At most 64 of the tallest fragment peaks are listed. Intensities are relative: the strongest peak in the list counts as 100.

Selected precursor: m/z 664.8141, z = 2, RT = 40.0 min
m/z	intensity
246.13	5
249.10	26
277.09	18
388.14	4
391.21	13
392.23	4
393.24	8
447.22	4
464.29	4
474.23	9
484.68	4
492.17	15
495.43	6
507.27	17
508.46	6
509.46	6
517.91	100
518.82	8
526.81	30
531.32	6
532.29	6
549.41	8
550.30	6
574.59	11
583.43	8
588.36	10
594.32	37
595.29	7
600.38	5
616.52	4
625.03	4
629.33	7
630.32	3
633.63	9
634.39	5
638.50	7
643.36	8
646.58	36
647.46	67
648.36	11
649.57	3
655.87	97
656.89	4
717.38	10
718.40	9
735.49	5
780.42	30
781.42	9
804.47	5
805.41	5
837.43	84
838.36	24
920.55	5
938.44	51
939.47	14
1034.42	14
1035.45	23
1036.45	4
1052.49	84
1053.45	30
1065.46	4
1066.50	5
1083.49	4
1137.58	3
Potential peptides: {"YLNTGDASNFAR": 0.99}
Chemical formula: C57H85N17O20
Mass error: -1.5 ppm
Cleavages seen: 9 of 11
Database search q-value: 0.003
Observed mass: 1327.614 Da
Specificity: one end was not made by the enzyme
Stretches of unproven order: D6-A7, A11-R12
Assignments:
m/z 246.13: y2
m/z 249.10: a2
m/z 277.09: b2
m/z 391.21: b3
m/z 392.23: b3 13C
m/z 393.24: y3
m/z 464.29: a4
m/z 474.23: b4-H2O
m/z 492.17: b4
m/z 507.27: y4
m/z 508.46: y4 13C
m/z 517.91: y10-H2O²⁺
m/z 526.81: y10²⁺
m/z 531.32: b5-H2O
m/z 549.41: b5
m/z 583.43: y11²⁺
m/z 594.32: y5
m/z 595.29: y5 13C
m/z 655.87: prec-H2O²⁺
m/z 717.38: b7-H2O
m/z 780.42: y7
m/z 781.42: y7 13C
m/z 804.47: b8-H2O
m/z 837.43: y8
m/z 838.36: y8 13C
m/z 938.44: y9
m/z 939.47: y9 13C
m/z 1034.42: y10-H2O
m/z 1035.45: y10-NH3
m/z 1036.45: y10-NH3 13C
m/z 1052.49: y10
m/z 1053.45: y10 13C
m/z 1065.46: b10-H2O
m/z 1066.50: b10-NH3
m/z 1083.49: b10
m/z 1137.58: b11-NH3

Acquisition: The proteins underwent trypsin digestion. The instrument in this experiment was LTQ Orbitrap Velos; ions were fragmented by CID. Expect fragment mass errors of up to 0.5 m/z.